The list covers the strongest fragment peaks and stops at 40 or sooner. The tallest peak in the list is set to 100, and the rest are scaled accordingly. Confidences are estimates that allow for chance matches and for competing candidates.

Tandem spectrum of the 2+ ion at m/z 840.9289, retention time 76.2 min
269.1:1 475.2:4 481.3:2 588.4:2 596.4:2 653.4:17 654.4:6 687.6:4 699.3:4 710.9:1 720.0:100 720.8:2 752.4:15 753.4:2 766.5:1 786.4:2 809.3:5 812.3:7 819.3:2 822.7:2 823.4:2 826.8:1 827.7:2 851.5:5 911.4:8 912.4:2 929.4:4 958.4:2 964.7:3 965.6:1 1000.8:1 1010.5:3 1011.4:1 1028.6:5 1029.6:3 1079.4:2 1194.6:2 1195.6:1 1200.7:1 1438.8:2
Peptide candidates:
* EIPM[Oxidation]DDLVVGDIVHL, 50%
* ELPM[Oxidation]DDLVVGDIVHL, 50%
The I/L forms fit the peaks equally well.
Explained peaks, assuming the first: 481.3 [y4] | 596.4 [y5] | 653.4 [y6] | 654.4 [y6 iso1] | 699.3 [b6-H2O] | 720.0 [y13++] | 752.4 [y7] | 753.4 [y7 iso1] | 812.3 [b7-H2O] | 851.5 [y8] | 911.4 [b8-H2O] | 929.4 [b8] | 964.7 [y9] | 965.6 [y9 iso1] | 1010.5 [b9-H2O] | 1011.4 [b9-H2O iso1] | 1028.6 [b9] | 1029.6 [b9 iso1] | 1194.6 [y11] | 1195.6 [y11 iso1]

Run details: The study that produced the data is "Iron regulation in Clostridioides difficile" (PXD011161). The sample was obtained from Clostridioides difficile 050-P50-2011. Peptides were produced with trypsin as the protease. Measured on LTQ Orbitrap Elite (CID). Expect fragment mass errors of up to 0.5 m/z.